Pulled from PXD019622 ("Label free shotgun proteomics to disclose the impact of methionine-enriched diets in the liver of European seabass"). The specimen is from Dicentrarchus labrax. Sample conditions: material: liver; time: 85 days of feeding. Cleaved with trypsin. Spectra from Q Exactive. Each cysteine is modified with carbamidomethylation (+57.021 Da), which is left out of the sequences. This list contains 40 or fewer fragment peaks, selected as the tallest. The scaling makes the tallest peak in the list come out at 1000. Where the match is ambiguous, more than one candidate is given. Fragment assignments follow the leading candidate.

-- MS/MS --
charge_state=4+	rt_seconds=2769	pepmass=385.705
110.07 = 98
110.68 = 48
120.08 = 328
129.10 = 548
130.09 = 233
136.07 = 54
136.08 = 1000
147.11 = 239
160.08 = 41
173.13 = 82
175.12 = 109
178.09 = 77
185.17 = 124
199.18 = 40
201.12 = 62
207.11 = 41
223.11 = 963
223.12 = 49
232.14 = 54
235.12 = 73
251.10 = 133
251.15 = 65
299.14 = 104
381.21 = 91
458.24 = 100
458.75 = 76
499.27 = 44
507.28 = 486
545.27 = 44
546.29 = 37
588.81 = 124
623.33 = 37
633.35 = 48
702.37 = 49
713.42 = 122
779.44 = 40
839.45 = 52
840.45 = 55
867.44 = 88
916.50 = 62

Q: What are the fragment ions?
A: 147.11 y1 +K; 381.21 y3 +SF; 623.33 y5 +LE; 779.44 y6 +R; 916.50 y7 +H; 458.75 y7++; 507.28 y8++ +P; 588.81 y9++ +Y; 201.12 b2 +LS; 129.10 y1-H2O; 130.09 y1-NH3; 173.13 a2; 223.11 int SY-CO; 235.12 int PH; 251.10 int SY; 633.35 int PHRLE; 110.07 Imm-H; 120.08 Imm-F; 136.08 Imm-Y

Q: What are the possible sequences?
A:
1. LSYYPHRLESFK - secure, 99%